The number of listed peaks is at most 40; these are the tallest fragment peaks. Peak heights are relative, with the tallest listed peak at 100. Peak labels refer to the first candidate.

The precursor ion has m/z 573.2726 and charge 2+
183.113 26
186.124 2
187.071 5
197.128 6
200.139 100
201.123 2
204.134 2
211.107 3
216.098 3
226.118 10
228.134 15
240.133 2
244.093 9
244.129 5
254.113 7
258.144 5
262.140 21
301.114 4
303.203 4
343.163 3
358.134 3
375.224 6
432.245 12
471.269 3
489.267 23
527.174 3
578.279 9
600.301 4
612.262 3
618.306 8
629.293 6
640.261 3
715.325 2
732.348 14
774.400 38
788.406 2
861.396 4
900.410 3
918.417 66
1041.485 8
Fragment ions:
262.140: y2
375.224: y3
432.245: y4
489.267: y5
618.306: y6
732.348: y7
861.396: y8
918.417: y9
228.134: b2
244.129: y2-H2O
600.301: y6-H2O
715.325: y7-NH3
900.410: y9-H2O
211.107: b2-NH3
640.261: b6-NH3
200.139: a2
187.071: internal GE
216.098: internal EN-CO
244.093: internal EN
301.114: internal GEN
343.163: internal GGID
358.134: internal NEGG
Best hit: NIGENEGGIDK, probability 0.99
Modifications: none; Formula: C46H76N14O20; Monoisotopic mass: 1144.5360 Da; Precursor mass error: -4.7 ppm; Intensity explained: 69%; Backbone bonds with an ion: 8 of 10; Protein: 1,4-alpha-glucan-branching enzyme (GBE1, Q04446); Species: Homo sapiens; Precursor neutral mass: 1144.531 Da

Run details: Sample: Homo sapiens. Experimental condition: strain: SupT1; material: whole-cell lysate; dataset: whole-cell proteome. The protease used was trypsin. Run on Q Exactive. These are deconvoluted peaks, so an ion of higher charge, the precursor included, can appear at its 1+ m/z.